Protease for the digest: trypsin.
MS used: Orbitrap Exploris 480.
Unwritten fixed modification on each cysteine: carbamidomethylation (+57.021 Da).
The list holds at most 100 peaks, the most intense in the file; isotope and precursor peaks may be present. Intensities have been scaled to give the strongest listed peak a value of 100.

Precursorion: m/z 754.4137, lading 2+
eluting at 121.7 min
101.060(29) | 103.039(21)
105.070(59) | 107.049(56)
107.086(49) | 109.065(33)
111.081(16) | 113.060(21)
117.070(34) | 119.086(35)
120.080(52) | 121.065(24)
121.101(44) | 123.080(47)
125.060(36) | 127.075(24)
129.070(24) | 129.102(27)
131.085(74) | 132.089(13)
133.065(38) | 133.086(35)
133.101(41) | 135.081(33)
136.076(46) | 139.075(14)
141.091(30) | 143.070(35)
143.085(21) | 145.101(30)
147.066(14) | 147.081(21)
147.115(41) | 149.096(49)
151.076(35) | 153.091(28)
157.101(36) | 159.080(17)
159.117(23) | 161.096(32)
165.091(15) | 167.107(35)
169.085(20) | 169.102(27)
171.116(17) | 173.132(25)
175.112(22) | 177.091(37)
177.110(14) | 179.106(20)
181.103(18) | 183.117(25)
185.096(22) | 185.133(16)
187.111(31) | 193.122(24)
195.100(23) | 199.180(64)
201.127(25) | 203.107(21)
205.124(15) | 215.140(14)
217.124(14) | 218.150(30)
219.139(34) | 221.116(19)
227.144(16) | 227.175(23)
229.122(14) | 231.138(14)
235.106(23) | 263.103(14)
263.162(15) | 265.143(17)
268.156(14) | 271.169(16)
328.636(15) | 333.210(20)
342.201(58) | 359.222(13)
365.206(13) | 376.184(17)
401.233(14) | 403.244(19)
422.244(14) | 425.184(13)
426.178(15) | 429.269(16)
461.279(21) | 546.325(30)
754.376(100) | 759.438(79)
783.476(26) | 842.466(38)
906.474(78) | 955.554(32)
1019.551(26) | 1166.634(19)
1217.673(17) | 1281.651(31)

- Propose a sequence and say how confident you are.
  LIDFLM(+15.99)GGVSAAVAK, 99%

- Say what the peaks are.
  120.080 imm. F, 129.102 y1-H2O, 147.115 y1, 199.180 a2, 201.127 y2-NH3, 218.150 y2, 227.175 b2, 342.201 b3, 546.325 y6, 759.438 y9, 906.474 y10, 955.554 y11-CH4SO, 1019.551 y11, 1166.634 y12, 1281.651 y13

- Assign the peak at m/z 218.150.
  Ion: y2. m/z: 218.150. Corresponds to the last 2 residues (AK), charge 1+.

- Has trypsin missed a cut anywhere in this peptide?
  No.